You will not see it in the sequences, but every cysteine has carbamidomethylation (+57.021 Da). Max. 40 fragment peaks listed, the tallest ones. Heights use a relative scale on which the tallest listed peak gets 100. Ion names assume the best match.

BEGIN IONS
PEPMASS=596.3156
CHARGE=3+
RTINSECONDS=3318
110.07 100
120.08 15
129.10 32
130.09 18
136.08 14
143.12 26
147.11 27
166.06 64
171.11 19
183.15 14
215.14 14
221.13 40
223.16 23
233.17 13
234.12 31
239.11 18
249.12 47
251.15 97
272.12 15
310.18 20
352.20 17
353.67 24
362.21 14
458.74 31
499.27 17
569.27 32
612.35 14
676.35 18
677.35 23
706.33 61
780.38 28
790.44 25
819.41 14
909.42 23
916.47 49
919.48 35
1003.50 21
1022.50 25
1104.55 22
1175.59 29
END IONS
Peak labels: y1+ +K at 147.11, y2+ +Y at 310.18, y4+ +MQ at 569.27, y5+ +H at 706.33, y5++ at 353.67, y6+ +I at 819.41, y7+ +P at 916.47, y7++ at 458.74, y8+ +S at 1003.50, y9+ +T at 1104.55, y10+ +A at 1175.59, b2+ +IH at 251.15, b3+ +T at 352.20, b4+ +F at 499.27, b5+ +I at 612.35, y1-H2O+ at 129.10, y1-NH3+ at 130.09, a2+ at 223.16, internal-TF-CO at 221.13, internal-HT at 239.11, internal-TF at 249.12, internal-TFI at 362.21, immonium H at 110.07, immonium F at 120.08, immonium Y at 136.08
Best hit: IHTFIATSPIHMQYK (high)
Calculated monoisotopic mass: 1785.9236 Da; Intensity explained: 68%; Cleavages seen: 12 of 14; Order taken from the database: I1-H2, M12-Q13

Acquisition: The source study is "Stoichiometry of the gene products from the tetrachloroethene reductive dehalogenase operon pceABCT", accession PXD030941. The sample was taken from Dehalobacter restrictus. Protease for the digest: trypsin. The peptide ions were fragmented by HCD; the mass spectrometer was Orbitrap Exploris 480.